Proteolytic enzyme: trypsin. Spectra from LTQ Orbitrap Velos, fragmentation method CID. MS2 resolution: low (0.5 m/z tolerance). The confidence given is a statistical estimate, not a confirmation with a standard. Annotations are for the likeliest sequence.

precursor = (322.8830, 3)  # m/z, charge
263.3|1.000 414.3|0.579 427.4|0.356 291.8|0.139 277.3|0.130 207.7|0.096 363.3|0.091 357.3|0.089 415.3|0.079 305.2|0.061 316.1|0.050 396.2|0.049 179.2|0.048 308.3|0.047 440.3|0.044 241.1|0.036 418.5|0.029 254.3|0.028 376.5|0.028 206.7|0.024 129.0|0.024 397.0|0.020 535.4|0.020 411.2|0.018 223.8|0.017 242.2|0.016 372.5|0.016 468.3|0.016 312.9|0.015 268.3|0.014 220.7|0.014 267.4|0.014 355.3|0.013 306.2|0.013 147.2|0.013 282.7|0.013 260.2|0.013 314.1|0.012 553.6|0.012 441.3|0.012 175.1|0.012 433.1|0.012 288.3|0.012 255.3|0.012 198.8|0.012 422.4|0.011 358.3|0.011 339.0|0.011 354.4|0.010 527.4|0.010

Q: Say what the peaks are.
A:
357.3 → y3 +PLK
179.2 → y3 2+
414.3 → y4 +G
207.7 → y4 2+
363.3 → y7 2+ +TPI
427.4 → y8 2+ +K
440.3 → b4
277.3 → b5 2+ +I
129.0 → y1-H2O
358.3 → y3 13C
415.3 → y4 13C
441.3 → b4 13C

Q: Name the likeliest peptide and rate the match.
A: IKTPIGPLK
Posterior probability: 0.99

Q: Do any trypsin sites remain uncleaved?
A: Missed after K2; count 1.

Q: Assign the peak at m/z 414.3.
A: The ion at m/z 414.3 is y4, corresponding to the last 4 residues (GPLK), charge 1+.

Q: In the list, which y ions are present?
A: y3, y4, y7 and y8.